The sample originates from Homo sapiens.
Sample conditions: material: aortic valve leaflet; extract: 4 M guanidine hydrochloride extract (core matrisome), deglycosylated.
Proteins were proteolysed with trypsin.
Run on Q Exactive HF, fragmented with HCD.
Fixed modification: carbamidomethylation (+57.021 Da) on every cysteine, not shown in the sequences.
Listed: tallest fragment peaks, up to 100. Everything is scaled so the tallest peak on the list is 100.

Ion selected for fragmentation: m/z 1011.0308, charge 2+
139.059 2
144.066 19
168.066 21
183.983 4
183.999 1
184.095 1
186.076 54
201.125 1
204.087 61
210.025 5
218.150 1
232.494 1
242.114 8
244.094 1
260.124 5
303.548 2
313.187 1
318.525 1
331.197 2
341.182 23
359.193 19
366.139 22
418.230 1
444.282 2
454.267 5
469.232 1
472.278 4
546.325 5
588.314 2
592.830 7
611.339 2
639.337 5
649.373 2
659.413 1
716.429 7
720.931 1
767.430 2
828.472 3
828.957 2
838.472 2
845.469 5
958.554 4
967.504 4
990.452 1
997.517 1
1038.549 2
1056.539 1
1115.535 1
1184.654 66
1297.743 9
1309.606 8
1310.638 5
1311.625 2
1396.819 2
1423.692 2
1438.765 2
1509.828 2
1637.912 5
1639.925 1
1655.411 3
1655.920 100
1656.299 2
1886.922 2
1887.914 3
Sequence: SATVIPEIEGIKAEAK, carrying O-linked sugar of composition HexNAc1Hex1 (+365.132 Da) at an undetermined site 0.90
Neutral mass: 2020.047 Da
Ions assigned: 144.066 = HexNAc fragment, 168.066 = HexNAc-2H2O, 186.076 = HexNAc-H2O, 201.125 = y_2-NH3, 204.087 = HexNAc, 218.150 = y_2, 242.114 = b_3-H2O, 260.124 = b_3, 331.197 = a_4, 341.182 = b_4-H2O, 359.193 = b_4, 366.139 = HexHexNAc, 418.230 = y_4, 444.282 = a_5, 454.267 = b_5-H2O, 469.232 = internal-PEIE, 472.278 = b_5, 546.325 = y_5, 592.830 = y_11^2, 611.339 = b_12-NH3^2, 639.337 = internal-PEIEGI, 649.373 = y_12^2, 659.413 = y_6, 716.429 = y_7, 828.472 = Y0^2, 845.469 = y_8, 958.554 = y_9, 997.517 = b_10, 1184.654 = y_11, 1297.743 = y_12, 1396.819 = y_13, 1438.765 = b_14, 1509.828 = b_15, 1655.920 = Y0